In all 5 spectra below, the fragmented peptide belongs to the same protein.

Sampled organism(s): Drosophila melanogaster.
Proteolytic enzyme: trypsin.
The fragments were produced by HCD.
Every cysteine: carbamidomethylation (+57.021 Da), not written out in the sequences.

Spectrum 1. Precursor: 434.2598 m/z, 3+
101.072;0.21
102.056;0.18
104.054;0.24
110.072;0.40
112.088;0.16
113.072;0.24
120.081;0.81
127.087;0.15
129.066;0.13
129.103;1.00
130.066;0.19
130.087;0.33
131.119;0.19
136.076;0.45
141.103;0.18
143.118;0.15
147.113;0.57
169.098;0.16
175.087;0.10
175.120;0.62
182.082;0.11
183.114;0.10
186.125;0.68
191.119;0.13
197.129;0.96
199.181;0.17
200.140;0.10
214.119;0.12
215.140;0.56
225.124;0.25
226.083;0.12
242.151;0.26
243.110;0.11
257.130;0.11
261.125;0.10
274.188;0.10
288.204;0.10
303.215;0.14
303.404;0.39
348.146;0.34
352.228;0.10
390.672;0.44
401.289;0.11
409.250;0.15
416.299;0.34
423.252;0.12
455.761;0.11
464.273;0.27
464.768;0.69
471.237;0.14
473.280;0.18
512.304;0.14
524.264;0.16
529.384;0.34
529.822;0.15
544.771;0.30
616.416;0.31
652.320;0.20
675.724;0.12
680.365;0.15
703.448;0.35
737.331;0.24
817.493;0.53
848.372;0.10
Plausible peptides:
1. ELLQNSSLIRK	99%
Annotated peaks: 101.07: imm. Q; 102.06: a1; 112.09: imm. R-NH3; 129.10: y1-H2O; 130.09: y1-NH3; 147.11: y1; 200.14: y3-NH3++; 215.14: a2; 225.12: b2-H2O; 303.22: y2; 352.23: y6++; 409.25: y7++; 416.30: y3; 464.27: y8-H2O++; 464.77: y8-NH3++; 473.28: y8++; 529.38: y4; 529.82: y9++; 616.42: y5; 703.45: y6; 817.49: y7

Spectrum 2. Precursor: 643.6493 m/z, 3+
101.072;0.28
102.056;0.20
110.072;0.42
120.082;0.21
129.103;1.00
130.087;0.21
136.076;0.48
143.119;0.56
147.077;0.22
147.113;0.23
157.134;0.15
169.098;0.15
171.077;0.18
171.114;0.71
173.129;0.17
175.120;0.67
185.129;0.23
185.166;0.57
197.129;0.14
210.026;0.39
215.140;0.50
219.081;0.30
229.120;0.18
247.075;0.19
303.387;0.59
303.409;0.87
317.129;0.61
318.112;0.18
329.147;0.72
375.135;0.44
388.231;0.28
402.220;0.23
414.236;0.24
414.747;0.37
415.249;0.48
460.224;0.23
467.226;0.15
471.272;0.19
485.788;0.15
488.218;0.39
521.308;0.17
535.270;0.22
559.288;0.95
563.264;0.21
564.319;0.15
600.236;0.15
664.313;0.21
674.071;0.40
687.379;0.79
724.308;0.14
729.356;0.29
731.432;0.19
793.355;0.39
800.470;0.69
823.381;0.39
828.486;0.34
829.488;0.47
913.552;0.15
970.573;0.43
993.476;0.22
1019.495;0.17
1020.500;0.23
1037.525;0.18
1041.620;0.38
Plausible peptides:
1. LDTHPCVITVEEM[+15.9949]AAAR	99%
Annotated peaks: 102.06: imm. E; 110.07: imm. H; 175.12: y1; 229.12: b2; 388.23: y4; 467.23: b4; 471.27: y5-CH4SO; 535.27: y5; 664.31: y6; 724.31: b6; 729.36: y7-CH4SO; 793.36: y7; 823.38: b7; 993.48: y9; 1019.50: b9-H2O; 1037.53: b9
Probably co-isolated: DMAGLLKPESAR, charge 2, m/z 644.34; its peaks: 247.08: b2; 318.11: b3; 375.14: b4; 488.22: b5; 559.29: y5; 687.38: y6; 800.47: y7; 913.55: y8; 970.57: y9

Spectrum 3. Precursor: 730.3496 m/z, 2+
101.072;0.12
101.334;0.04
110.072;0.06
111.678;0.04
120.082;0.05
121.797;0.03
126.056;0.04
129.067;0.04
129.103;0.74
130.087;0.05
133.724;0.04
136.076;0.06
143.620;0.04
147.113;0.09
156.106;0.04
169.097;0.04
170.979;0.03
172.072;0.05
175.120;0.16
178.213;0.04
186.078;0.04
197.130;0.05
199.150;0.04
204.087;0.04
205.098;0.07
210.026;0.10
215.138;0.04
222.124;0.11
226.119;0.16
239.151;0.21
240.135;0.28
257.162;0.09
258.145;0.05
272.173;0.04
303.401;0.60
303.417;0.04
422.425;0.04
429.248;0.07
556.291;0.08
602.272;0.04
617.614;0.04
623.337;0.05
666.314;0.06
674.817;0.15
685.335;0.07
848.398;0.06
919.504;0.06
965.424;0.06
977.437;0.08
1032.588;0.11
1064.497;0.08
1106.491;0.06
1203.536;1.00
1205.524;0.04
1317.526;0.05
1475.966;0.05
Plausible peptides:
1. KQPEEYEAFYR	99%
Annotated peaks: 101.07: imm. Q; 120.08: imm. F; 136.08: imm. Y; 175.12: y1; 239.15: b2-H2O; 240.14: b2-NH3; 257.16: b2; 556.29: y4; 602.27: y9++; 685.34: y5; 848.40: y6; 977.44: y7; 1106.49: y8; 1203.54: y9

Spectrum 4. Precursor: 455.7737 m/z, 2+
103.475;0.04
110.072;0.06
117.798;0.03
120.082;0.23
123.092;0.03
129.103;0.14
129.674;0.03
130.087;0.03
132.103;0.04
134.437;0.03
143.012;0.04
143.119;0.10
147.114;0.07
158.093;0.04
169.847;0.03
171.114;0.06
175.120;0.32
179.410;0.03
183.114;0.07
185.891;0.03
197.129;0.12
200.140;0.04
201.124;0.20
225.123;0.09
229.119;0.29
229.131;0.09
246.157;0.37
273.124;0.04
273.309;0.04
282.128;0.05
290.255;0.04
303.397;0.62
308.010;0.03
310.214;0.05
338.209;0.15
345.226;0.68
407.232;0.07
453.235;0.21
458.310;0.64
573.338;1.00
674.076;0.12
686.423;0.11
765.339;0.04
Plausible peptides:
1. [-17.0265]-QLLDIVAR	99%
Annotated peaks: 143.12: internal-VA-CO; 158.09: y1-NH3; 171.11: internal-VA; 175.12: y1; 197.13: a2; 201.12: internal-LD-CO; 225.12: b2; 229.12: internal-LD; 229.13: y2-NH3; 246.16: y2; 310.21: a3; 338.21: b3; 345.23: y3; 453.24: b4; 458.31: y4; 573.34: y5; 686.42: y6

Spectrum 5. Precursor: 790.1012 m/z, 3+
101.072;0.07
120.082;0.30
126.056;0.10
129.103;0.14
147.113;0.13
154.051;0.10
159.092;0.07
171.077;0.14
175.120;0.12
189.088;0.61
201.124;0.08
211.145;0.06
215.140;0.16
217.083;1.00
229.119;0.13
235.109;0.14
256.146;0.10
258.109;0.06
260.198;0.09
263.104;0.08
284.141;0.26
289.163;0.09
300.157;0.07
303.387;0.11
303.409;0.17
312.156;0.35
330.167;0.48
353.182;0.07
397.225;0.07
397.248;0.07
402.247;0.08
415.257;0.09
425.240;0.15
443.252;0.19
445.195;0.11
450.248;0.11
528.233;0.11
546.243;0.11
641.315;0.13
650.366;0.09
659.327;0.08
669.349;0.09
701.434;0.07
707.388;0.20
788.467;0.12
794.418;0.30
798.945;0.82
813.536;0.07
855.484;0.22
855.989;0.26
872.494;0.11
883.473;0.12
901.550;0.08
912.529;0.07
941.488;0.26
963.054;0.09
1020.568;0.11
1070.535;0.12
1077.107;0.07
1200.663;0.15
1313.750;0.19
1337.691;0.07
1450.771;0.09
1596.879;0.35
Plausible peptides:
1. SELDTLIPWLEEELRGQVIK	99%
Annotated peaks: 101.07: imm. Q; 129.10: y1-H2O; 147.11: y1; 159.09: imm. W; 189.09: a2; 201.12: internal-LD-CO; 211.15: internal-IP; 215.14: internal-TL; 217.08: b2; 229.12: internal-LD; 256.15: internal-PW-CO; 260.20: y2; 284.14: internal-PW; 312.16: b3-H2O; 330.17: b3; 397.23: internal-IPW; 443.25: internal-LDTL; 445.20: b4; 528.23: b5-H2O; 546.24: b5; 641.32: b6-H2O; 659.33: b6; 798.95: y13++; 813.54: y7; 855.48: y14++; 855.99: y14++ isotope; 941.49: b16++; 1200.66: y10; 1313.75: y11; 1596.88: y13

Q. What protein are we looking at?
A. Heat shock protein 75 kDa, mitochondrial (Trap1, A1Z6L9).

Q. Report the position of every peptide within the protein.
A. QLLDIVAR (74-81), ELLQNSSLIRK (391-401), KQPEEYEAFYR (420-430), SELDTLIPWLEEELRGQVIK (564-583), LDTHPCVITVEEMAAAR (590-606).

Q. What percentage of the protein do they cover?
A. A total of 67 of 691 residues (10%).